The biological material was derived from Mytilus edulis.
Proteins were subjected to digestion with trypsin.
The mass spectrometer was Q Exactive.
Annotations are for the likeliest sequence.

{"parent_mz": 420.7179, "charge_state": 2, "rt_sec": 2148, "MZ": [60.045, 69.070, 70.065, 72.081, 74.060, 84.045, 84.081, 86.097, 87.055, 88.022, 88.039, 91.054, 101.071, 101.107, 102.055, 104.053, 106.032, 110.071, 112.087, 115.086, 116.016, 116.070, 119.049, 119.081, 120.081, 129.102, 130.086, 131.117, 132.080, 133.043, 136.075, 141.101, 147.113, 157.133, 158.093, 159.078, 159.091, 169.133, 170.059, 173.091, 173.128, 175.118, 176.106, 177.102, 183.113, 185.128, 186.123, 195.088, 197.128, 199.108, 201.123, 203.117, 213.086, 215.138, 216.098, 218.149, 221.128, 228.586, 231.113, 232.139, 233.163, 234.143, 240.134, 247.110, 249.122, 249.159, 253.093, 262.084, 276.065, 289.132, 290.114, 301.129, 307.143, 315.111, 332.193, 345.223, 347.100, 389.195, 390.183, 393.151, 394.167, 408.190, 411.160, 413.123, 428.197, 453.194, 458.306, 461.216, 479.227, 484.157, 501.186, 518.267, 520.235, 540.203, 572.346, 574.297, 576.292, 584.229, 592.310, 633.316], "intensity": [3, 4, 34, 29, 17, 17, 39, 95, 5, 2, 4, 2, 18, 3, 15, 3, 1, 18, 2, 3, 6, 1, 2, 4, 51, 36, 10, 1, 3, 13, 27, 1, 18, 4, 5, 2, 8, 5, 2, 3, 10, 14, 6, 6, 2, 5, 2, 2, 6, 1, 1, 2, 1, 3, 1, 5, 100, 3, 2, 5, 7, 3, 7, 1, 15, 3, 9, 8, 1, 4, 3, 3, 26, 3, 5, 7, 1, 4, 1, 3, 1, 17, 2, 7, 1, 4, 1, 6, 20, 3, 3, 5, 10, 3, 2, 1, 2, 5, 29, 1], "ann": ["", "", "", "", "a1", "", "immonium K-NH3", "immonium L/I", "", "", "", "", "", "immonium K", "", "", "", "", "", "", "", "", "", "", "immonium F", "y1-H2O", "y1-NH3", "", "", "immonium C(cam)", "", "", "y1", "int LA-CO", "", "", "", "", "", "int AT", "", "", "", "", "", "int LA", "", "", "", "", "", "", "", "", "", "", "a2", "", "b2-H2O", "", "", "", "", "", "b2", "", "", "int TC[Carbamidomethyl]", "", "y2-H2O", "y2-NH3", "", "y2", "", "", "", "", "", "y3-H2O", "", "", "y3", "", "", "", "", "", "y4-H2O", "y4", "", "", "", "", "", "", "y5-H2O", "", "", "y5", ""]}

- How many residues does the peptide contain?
  7 residues long.

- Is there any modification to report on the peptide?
  Yes, the peptide is modified: carbamidomethylation on C6.

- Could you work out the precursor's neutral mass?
  It comes to 839.421 Da, via (m/z − 1.00728) × 2.

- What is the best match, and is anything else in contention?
  #1 TFLATC[Carbamidomethyl]K: secure

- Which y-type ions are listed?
  y1, y2, y3, y4 and y5.

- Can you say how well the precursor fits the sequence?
  Compared with the calculated m/z (420.7178), the error amounts to +0.1 ppm.

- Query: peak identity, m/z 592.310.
  That peak, m/z 592.310, is y5: the last 5 residues (LATCK), charge 1+.